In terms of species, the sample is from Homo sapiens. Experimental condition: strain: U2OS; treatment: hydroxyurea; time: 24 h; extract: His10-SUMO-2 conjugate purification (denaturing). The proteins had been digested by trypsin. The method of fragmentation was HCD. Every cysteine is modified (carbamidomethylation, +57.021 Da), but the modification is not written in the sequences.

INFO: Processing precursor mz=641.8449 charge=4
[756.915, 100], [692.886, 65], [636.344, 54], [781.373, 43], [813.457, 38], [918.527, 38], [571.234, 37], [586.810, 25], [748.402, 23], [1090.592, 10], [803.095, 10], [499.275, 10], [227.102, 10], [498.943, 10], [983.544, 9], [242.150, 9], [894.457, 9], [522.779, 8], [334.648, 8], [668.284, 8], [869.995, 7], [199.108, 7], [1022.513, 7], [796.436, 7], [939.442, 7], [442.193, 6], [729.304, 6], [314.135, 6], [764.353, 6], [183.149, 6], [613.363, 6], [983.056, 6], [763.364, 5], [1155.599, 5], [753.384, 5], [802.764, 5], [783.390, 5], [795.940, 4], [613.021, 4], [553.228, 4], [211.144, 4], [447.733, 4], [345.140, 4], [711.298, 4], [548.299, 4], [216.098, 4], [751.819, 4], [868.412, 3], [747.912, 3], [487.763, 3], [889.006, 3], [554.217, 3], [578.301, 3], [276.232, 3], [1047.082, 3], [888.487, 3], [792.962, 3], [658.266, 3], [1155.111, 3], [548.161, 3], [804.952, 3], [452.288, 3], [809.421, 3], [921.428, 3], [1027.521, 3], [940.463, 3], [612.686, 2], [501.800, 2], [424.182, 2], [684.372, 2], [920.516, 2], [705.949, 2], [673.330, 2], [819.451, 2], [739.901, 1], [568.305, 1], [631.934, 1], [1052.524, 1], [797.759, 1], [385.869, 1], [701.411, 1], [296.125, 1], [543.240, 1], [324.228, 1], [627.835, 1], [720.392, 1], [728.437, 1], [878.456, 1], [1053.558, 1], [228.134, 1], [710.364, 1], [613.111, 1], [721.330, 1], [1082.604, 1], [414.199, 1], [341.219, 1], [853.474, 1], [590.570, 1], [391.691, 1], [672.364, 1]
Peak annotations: 183.149: int PL-CO, 199.108: int PE-CO, 211.144: int PL, 216.098: int SQ, 227.102: int PE, 228.134: a3, 242.150: int IQ, 296.125: int SPE-H2O, 314.135: int SPE, 324.228: int PLI, 341.219: int QLV, 345.140: int ESQ, 442.193: int PESQ, 452.288: int PLIQ, 522.779: y8 2+, 571.234: int PESQE, 578.301: y9-NH3 2+, 586.810: y9 2+, 612.686: y15 3+, 613.021: y15 3+ isotope, 627.835: y10-NH3 2+, 636.344: y10 2+, 684.372: y11-NH3 2+, 692.886: y11 2+, 711.298: b7-H2O, 729.304: b7, 748.402: y12-NH3 2+, 756.915: y12 2+, 802.764: y20 3+, 803.095: y20 3+ isotope, 809.421: y6-NH3, 813.457: y13 2+, 869.995: y14 2+, 918.527: y15 2+, 921.428: b9-H2O, 939.442: b9, 1027.521: y8-NH3, 1047.082: y17 2+, 1052.524: b10, 1090.592: y18 2+, 1155.111: y19 2+
Best candidate: ASPESQEPLIQLVQAFVRHMQR
Reliability: very likely
Mods: none; Formula: C112H182N34O33S; Calculated monoisotopic mass: 2563.3329 Da; Explained intensity: 69%; Cleavages seen: 12 of 21; Organism: Homo sapiens